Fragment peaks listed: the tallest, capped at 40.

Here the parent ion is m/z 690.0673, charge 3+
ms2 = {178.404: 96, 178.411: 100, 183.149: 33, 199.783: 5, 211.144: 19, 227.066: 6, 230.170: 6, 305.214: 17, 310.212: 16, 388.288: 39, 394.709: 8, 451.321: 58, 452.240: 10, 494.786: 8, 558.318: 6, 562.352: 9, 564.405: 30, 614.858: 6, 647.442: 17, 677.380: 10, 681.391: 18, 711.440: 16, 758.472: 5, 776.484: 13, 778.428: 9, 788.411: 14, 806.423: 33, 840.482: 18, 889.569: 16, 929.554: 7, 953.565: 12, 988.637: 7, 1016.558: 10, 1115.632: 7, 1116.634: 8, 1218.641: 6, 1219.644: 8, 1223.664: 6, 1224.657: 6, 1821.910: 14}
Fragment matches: 451.321: y1 +K[TMTpro] | 564.405: y2 +L | 711.440: y3 +M[Oxidation] | 840.482: y4 +E | 953.565: y5 +L | 806.423: b4 | 452.240: b5(2+) +P | 1016.558: b6 +L | 1115.632: b7 +V | 558.318: b7(2+) | 614.858: b8(2+) +L | 647.442: y3-CH4SO | 776.484: y4-CH4SO | 889.569: y5-CH4SO | 988.637: y6-CH4SO | 227.066: b2-H2O | 788.411: b4-H2O | 394.709: b4-H2O(2+) | 778.428: a4 | 310.212: PLV internal | 677.380: DEK[TMTpro] internal | 305.214: cleaved tag | 1116.634: b7 isotope
Possible peptides:
1. EDEK[TMTpro]PLVLEM[Oxidation]LK[TMTpro], high
Modified residues: a TMTpro tag on K4, oxidation on M10 and a TMTpro tag on K12
Chemical formula: C80[13C]14H160N16[15N]4O28S
Theoretical neutral mass: 2067.1783 Da
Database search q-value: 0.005
From protein: Probable N-acetyltransferase 14 (NAT14, Q8WUY8)
Location: 13-24
Order not fixed by the main ion series: E1-K4

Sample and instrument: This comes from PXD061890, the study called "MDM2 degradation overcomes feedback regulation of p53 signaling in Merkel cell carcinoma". The sample is from Homo sapiens. Protease used: trypsin. Recorded with HCD fragmentation (instrument: Orbitrap Fusion Lumos).